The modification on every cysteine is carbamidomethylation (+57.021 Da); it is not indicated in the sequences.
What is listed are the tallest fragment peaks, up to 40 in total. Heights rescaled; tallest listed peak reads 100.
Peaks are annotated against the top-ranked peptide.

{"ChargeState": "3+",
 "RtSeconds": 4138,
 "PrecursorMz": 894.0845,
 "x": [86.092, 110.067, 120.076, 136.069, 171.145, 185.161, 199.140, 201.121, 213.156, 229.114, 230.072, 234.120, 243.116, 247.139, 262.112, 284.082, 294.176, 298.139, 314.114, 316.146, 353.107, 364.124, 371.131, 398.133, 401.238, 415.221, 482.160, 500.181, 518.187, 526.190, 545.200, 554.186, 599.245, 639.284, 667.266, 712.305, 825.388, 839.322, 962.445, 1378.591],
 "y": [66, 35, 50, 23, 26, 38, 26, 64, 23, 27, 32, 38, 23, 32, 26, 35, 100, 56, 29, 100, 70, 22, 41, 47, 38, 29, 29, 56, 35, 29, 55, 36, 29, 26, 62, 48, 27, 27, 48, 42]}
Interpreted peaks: 294.18 y2, 712.31 y6, 825.39 y7, 962.45 y8, 1378.59 y12, 262.11 y4-17^2, 284.08 b3-18, 398.13 b4-18, 545.20 b5-18, 415.22 internal VLSD
Assignment: EGDNFVVLSDILGDEDHLGDMDFK 0.60

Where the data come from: Enzymatic digestion was performed using trypsin.